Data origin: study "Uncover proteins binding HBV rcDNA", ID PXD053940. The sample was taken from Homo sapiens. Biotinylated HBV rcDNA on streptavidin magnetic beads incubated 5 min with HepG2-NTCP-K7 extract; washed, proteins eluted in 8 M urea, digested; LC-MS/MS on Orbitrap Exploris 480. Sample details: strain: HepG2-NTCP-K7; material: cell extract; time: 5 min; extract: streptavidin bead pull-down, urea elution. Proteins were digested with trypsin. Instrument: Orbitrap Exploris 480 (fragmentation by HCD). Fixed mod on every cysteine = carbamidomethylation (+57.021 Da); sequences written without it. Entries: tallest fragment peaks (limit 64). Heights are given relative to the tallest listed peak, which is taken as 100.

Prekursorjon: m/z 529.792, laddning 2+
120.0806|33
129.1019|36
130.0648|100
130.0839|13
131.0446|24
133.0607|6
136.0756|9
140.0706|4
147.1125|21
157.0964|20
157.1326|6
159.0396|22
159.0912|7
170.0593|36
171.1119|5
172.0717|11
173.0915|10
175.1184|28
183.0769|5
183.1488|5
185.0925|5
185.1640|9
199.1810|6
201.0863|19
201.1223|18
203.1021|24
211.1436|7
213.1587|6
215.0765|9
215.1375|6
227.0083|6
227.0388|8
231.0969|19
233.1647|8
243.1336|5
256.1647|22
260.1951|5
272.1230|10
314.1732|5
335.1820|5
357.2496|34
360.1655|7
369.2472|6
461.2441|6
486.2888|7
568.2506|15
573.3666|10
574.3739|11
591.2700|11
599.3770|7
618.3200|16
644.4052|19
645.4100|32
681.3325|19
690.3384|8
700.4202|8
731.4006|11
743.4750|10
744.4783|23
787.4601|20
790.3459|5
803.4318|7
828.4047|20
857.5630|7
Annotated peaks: 147.1125 is y1 | 260.1951 is y2 | 357.2496 is y3 | 486.2888 is y4 | 599.3770 is y5 | 700.4202 is y6 | 787.4601 is y7 | 159.0396 is b1 | 272.1230 is b2 | 129.1019 is y1-18 | 130.0839 is y1-17 | 131.0446 is a1
Rank 1: (carb)-DISTLEPLK (medium, 70%); or (carb)-DLSTIEPLK (very low, 20%)
The sequence fits with Ile and with Leu.
Neutral mass: 1057.569 Da